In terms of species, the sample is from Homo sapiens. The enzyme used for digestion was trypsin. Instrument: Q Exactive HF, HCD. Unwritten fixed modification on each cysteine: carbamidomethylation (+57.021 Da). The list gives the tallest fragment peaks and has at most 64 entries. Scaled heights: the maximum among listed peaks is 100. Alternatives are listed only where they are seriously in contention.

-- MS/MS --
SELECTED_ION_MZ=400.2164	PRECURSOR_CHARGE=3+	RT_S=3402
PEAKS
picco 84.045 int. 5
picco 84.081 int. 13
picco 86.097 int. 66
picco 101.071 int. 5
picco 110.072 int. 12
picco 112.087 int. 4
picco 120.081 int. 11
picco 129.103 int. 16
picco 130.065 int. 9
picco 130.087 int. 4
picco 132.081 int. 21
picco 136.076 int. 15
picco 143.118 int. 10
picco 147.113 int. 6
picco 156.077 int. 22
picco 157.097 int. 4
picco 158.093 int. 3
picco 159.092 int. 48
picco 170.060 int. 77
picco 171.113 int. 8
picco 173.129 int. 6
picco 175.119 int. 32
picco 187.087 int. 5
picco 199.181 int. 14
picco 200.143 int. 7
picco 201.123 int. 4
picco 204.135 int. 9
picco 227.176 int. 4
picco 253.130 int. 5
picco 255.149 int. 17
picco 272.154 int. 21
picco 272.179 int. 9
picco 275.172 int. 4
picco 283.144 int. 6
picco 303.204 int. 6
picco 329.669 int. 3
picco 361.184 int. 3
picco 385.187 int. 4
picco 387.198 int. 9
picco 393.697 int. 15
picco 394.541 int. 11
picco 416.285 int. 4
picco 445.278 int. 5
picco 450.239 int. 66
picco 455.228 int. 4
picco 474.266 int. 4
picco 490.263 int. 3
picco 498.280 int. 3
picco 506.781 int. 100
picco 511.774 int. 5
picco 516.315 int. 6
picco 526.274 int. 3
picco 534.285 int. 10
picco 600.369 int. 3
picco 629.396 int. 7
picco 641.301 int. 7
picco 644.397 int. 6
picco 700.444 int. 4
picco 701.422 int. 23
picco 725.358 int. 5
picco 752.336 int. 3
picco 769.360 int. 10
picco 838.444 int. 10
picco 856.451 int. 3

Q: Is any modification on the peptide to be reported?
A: Negative.

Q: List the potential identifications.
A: WLIQDRPDR
Certainty: 99%

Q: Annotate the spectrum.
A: 506.781 y8++ | 450.239 y7++ | 86.097 Imm-L/I | 159.092 Imm-W | 175.119 y1+ | 272.154 y4++ | 393.697 y6++ | 199.181 LI-CO internal | 394.541 parent-NH3+++ | 769.360 y6-NH3+ | 272.179 a2+ | 387.198 y3+ | 641.301 y5-NH3+ | 84.045 Imm-Q-NH3 | 101.071 Imm-Q | 112.087 Imm-R-NH3 | 227.176 LI internal | 385.187 y6-NH3++ | 158.093 y1-NH3+ | 329.669 y5++ | 526.274 y4-NH3+